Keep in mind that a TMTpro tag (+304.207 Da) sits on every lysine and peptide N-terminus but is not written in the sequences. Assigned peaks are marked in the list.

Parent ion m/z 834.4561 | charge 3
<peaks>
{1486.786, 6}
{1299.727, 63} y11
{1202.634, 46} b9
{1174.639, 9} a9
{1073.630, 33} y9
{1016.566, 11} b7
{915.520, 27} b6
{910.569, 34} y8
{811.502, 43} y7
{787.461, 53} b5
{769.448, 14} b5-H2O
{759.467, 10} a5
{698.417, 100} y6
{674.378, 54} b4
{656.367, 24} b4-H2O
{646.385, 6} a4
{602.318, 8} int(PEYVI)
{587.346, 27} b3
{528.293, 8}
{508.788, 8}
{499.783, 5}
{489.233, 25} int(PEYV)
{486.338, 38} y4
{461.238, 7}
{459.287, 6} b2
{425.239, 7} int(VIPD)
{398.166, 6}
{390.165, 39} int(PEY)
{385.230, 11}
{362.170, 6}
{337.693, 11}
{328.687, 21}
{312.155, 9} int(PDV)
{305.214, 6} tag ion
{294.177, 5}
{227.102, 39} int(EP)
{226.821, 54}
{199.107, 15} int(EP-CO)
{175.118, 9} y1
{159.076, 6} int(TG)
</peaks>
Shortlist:
1) PGQSIQTGEPEYVIPDVLVR 0.99
Theoretical neutral mass: 2500.3498 Da
Precursor mass error: -1.3 ppm
Backbone bonds with an ion: 13 of 19
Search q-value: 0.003
Residues the ladder does not order: P1-G2, G8-E9, P10-E11, P15-D16, V17-V19

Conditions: Protease: trypsin. Measured on Orbitrap Fusion Lumos.